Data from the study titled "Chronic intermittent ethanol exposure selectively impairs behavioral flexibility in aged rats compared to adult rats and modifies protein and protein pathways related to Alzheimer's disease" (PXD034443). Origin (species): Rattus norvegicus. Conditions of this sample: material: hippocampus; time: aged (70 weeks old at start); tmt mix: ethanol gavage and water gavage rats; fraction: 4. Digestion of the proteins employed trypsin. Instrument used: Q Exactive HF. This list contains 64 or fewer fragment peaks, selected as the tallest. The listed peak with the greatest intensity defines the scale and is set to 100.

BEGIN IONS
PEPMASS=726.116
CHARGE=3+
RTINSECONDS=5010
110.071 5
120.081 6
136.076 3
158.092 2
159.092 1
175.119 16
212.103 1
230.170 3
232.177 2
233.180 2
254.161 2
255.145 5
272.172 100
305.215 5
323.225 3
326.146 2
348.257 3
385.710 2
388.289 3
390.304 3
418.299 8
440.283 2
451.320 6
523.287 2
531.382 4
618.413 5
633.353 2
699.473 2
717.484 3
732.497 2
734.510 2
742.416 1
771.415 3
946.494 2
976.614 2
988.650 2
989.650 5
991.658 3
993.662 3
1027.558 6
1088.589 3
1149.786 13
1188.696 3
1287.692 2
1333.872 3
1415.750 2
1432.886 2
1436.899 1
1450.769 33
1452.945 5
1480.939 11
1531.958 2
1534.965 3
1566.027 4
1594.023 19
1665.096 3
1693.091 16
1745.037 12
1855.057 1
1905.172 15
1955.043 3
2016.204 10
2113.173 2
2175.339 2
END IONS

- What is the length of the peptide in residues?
  It contains 14 residues.

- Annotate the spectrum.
  175.119  y_1 +R
272.172  y_2 +P
1027.558  y_9
418.299  b_1 +(tmtpro)-I
531.382  b_2 +L
618.413  b_3 +S
717.484  b_4 +V
1149.786  b_5 +K(tmtpro)
1333.872  b_7 +PS
1480.939  b_8 +F
1594.023  b_9 +L
1693.091  b_10 +V
1905.172  b_12 +PD
158.092  y_1-NH3
254.161  y_2-H2O
255.145  y_2-NH3
699.473  b_4-H2O
390.304  a_1
1452.945  a_8
1566.027  a_9
1665.096  a_10
732.497  internal LSVK(tmtpro)
120.081  Imm-F
305.215  tag ion

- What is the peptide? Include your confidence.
  (tmtpro)-ILSVK(tmtpro)PSFLVPDPR
Confidence: confident, 99%

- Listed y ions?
  y1, y2 and y9.